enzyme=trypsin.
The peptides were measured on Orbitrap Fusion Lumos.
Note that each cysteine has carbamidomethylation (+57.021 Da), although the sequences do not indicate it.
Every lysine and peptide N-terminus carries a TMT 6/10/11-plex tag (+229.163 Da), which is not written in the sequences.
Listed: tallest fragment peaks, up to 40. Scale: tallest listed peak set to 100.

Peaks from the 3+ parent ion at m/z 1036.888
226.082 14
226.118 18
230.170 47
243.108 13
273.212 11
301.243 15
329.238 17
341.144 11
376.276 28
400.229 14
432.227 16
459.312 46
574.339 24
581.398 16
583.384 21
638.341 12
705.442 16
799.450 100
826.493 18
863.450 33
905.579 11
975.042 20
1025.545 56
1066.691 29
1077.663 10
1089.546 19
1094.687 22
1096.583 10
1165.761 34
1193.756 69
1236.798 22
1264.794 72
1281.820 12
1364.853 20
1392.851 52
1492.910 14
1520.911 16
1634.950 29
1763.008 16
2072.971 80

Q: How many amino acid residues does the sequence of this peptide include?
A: Number of residues: 24.

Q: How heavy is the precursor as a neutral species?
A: With 1.00728 as the proton mass, (m/z − 1.00728) × 3 = 3107.642 Da.

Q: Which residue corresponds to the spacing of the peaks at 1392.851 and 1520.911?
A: The gap is 128.060, which matches glutamine (Q), residue mass 128.059.

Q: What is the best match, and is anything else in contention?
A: VLRPQVTAVAQQNQGEAPEPQDM(ox)K
Confidence: confident

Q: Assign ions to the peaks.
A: int. PQ at 226.118, tag ion at 230.170, int. QN at 243.108, a1 at 301.243, b1 at 329.238, int. PQD at 341.144, y1 at 376.276, y5-CH4SO^2 at 400.229, y5^2 at 432.227, y2-CH4SO at 459.312, y3-CH4SO at 574.339, b3-NH3 at 581.398, y3 at 638.341, y5-CH4SO at 799.450, y5 at 863.450, b6-NH3 at 905.579, b16^2 at 975.042, y7-CH4SO at 1025.545, a8 at 1066.691, b8-NH3 at 1077.663, y7 at 1089.546, b8 at 1094.687, y8-CH4SO at 1096.583, a9 at 1165.761, b9 at 1193.756, a10 at 1236.798, b10 at 1264.794, a11 at 1364.853, b11 at 1392.851, a12 at 1492.910, b12 at 1520.911, b13 at 1634.950, b14 at 1763.008

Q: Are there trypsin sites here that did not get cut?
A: None present.